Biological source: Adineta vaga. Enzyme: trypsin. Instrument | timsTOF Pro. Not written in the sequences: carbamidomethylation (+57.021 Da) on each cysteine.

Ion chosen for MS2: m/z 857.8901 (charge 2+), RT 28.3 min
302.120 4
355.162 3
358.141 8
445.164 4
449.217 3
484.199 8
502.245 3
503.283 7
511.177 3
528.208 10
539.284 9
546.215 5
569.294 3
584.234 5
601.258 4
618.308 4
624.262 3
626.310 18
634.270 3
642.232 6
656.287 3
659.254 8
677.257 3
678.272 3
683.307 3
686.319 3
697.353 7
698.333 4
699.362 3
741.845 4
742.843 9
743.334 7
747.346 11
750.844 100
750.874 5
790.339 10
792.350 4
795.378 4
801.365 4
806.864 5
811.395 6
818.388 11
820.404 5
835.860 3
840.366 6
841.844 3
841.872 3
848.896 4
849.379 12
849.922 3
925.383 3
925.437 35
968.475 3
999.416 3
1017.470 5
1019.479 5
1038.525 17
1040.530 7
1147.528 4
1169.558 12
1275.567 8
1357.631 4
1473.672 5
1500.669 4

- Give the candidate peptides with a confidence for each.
  NQDSTMINNASGTYAK
Probability correct: 99%

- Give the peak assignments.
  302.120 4 unassigned
355.162 3 unassigned
358.141 8 b(3)+
445.164 4 b(4)+
449.217 3 unassigned
484.199 8 unassigned
502.245 3 unassigned
503.283 7 unassigned
511.177 3 unassigned
528.208 10 b(5)-H2O+
539.284 9 y(5)+
546.215 5 b(5)+
569.294 3 unassigned
584.234 5 unassigned
601.258 4 unassigned
618.308 4 unassigned
624.262 3 unassigned
626.310 18 y(6)+
634.270 3 unassigned
642.232 6 unassigned
656.287 3 unassigned
659.254 8 b(6)-H2O+
677.257 3 b(6)+
678.272 3 unassigned
683.307 3 unassigned
686.319 3 unassigned
697.353 7 y(7)+
698.333 4 unassigned
699.362 3 unassigned
741.845 4 unassigned
742.843 9 unassigned
743.334 7 unassigned
747.346 11 unassigned
750.844 100 unassigned
750.874 5 unassigned
790.339 10 b(7)+
792.350 4 y(15)-NH3++
795.378 4 unassigned
801.365 4 unassigned
806.864 5 unassigned
811.395 6 y(8)+
818.388 11 unassigned
820.404 5 unassigned
835.860 3 unassigned
840.366 6 unassigned
841.844 3 unassigned
841.872 3 unassigned
848.896 4 parent-H2O++
849.379 12 parent-NH3++
849.922 3 unassigned
925.383 3 unassigned
925.437 35 y(9)+
968.475 3 unassigned
999.416 3 unassigned
1017.470 5 unassigned
1019.479 5 unassigned
1038.525 17 y(10)+
1040.530 7 unassigned
1147.528 4 unassigned
1169.558 12 y(11)+
1275.567 8 unassigned
1357.631 4 y(13)+
1473.672 5 unassigned
1500.669 4 unassigned

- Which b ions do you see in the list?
  b3, b4, b5, b6 and b7.

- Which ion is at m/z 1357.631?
  The m/z 1357.631 peak is y(13)+, meaning the last 13 residues (STMINNASGTYAK), charge 1+.

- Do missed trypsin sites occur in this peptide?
  None were missed.

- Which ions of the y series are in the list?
  y5, y6, y7, y8, y9, y10, y11 and y13.